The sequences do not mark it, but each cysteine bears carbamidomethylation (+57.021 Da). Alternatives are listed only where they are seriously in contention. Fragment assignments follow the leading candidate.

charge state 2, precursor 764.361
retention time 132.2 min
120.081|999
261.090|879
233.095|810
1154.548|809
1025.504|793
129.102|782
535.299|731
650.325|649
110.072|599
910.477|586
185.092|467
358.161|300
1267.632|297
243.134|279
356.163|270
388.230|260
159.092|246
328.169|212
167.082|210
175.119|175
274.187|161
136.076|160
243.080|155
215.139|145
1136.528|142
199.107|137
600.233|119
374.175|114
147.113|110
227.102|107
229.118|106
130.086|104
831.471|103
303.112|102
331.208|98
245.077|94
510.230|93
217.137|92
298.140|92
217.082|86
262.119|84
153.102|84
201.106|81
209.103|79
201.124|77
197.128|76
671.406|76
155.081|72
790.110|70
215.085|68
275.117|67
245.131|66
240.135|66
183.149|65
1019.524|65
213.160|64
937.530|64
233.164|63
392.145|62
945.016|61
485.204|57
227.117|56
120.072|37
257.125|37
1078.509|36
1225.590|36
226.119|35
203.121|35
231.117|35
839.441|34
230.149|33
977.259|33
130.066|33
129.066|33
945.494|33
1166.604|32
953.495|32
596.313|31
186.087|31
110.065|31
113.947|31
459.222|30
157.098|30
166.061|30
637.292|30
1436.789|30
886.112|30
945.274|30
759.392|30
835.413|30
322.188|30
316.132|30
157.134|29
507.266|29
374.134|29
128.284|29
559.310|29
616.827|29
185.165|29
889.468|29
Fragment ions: 120.081 -> immonium F | 129.102 -> internal-GV-CO | 157.098 -> internal-GV | 175.119 -> y1 | 201.124 -> internal-LD-CO | 215.139 -> internal-IE-CO | 217.082 -> internal-ED-CO | 217.137 -> internal-MI-CO | 229.118 -> internal-LD | 233.095 -> a2 | 243.080 -> b2-H2O | 243.134 -> internal-IE | 245.077 -> internal-ED | 245.131 -> internal-MI | 261.090 -> b2 | 262.119 -> internal-FGG | 274.187 -> y2 | 331.208 -> y3 | 356.163 -> b3-H2O | 358.161 -> internal-IED | 374.134 -> internal-EDF-H2O | 374.175 -> b3 | 388.230 -> y4 | 392.145 -> internal-EDF | 485.204 -> b4-H2O | 535.299 -> y5 | 600.233 -> b5-H2O | 650.325 -> y6 | 910.477 -> y8 | 1025.504 -> y9 | 1136.528 -> y10-H2O | 1154.548 -> y10 | 1267.632 -> y11
Interpretation: EMIEDFLDFGGVR 99%
Formula: C68H102N16O22S; Theoretical neutral mass: 1526.7075 Da; Intensity explained: 67%; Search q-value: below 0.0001; Measured neutral mass: 1526.707 Da; Order not shown by the fragments: E1-M2, F6-L7

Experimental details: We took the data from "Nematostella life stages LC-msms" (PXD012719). Sample organism: Nematostella vectensis. Proteins were proteolysed with trypsin. Acquisition: HCD on Q Exactive.